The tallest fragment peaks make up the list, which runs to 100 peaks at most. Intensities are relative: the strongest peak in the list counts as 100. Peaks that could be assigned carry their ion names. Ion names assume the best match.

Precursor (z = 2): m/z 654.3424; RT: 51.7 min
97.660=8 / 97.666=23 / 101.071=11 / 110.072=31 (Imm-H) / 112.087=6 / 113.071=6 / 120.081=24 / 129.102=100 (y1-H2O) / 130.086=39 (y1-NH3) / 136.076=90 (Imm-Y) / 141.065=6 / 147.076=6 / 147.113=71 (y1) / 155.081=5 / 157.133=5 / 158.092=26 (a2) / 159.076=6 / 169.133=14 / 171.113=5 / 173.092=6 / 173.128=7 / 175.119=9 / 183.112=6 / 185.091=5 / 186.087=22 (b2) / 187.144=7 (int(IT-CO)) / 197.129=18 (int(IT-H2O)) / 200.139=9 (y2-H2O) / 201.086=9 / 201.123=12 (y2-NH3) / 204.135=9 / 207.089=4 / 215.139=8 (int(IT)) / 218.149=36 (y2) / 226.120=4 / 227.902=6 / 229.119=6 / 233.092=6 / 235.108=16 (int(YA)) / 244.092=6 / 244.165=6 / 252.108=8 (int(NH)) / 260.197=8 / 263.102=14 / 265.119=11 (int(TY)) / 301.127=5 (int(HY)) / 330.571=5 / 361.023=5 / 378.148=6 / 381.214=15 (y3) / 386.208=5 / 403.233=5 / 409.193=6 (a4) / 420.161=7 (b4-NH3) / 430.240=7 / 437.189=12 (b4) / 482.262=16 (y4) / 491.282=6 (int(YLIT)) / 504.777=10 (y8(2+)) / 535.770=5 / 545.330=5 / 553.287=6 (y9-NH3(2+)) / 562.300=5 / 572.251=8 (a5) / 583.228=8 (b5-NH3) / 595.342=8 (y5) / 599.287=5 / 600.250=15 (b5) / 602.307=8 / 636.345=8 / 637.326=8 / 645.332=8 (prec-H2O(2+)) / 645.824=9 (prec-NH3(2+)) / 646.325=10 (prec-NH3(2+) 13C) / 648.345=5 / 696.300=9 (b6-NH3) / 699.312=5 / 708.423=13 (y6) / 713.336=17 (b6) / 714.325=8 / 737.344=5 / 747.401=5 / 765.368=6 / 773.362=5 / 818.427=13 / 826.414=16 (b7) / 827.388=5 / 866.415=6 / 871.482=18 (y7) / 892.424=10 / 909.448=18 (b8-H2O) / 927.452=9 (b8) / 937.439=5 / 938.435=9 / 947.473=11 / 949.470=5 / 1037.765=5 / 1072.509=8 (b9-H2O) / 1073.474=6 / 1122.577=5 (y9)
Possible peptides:
1. NANHYLITYAK | secure, 99%
PTMs: none; Molecular formula: C60H90N16O17; Precursor error: +2.5 ppm; Bond coverage: 9 of 10; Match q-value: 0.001

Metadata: Recorded for this sample: organism: Homo sapiens; material: dental calculus (archaeological). Proteins were proteolysed with trypsin. Instrument and fragmentation method: Q Exactive Plus, HCD.